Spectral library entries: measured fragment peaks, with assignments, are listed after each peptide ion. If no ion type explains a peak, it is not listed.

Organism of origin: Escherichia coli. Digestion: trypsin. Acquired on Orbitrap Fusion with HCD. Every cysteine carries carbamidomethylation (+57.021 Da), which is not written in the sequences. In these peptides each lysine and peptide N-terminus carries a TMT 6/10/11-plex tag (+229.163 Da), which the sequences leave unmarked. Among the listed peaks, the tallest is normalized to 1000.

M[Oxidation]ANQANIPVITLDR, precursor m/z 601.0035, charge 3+
175.119(374) (y1)
310.212(84) (int IPV)
377.212(113) (b1)
411.260(76) (int PVIT)
448.249(83) (b2)
498.293(80) (b3-CH4SO)
504.277(140) (y4)
562.292(182) (b3)
617.361(318) (y5)
690.350(253) (b4)
697.389(74) (b5-CH4SO)
716.430(165) (y6)
761.387(143) (b5)
811.431(322) (b6-CH4SO)
813.482(1000) (y7)
875.430(326) (b6)
Confidence: 0.99

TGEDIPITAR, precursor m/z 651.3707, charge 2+
158.092(98) (y1-NH3)
175.119(453) (y1)
229.129(72) (y2-NH3)
246.156(68) (y2)
294.181(77) (int PIT-H2O)
312.192(95) (int PIT)
330.177(132) (y3-NH3)
331.224(135) (b1)
517.288(100) (b3)
540.314(100) (y5-NH3)
557.340(195) (y5)
632.315(1000) (b4)
642.866(238) (precursor-NH3 2+)
670.424(570) (y6)
745.398(489) (b5)
Confidence: 0.99

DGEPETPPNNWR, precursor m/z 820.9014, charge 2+
159.091(71) (imm W)
175.119(197) (y1)
309.155(79) (int PPN)
344.171(63) (y2-NH3)
361.198(93) (y2)
423.198(94) (int PPNN)
458.214(78) (y3-NH3)
475.241(63) (y3)
503.272(546) (a3)
531.267(1000) (b3)
609.277(77) (int PPNNW)
628.319(67) (b4)
686.336(85) (y5)
757.362(455) (b5)
766.362(332) (y6-NH3)
783.388(554) (y6)
811.893(161) (precursor-H2O 2+)
830.414(162) (a6)
840.402(264) (b6-H2O)
858.409(438) (b6)
884.435(288) (y7)
1093.504(78) (y9-NH3)
1110.530(917) (y9)
1280.597(60) (b10)
1296.594(440) (y11)
Confidence: 0.99

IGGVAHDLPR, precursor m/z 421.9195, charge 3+
110.071(1000) (imm H)
112.087(139) (imm R-NH3)
158.092(74) (y1-NH3)
175.119(393) (y1)
181.108(105) (int AH-CO)
209.103(119) (int AH)
253.093(242) (int HD)
255.145(456) (y2-NH3)
272.172(344) (y2)
319.174(462) (y5 2+)
324.130(99) (int AHD)
366.177(97) (int HDL)
385.255(869) (y3)
440.251(196) (b7 2+)
500.282(767) (y4)
627.408(485) (b5)
637.341(272) (y5)
708.378(142) (y6)
921.488(102) (y9)
Confidence: 0.99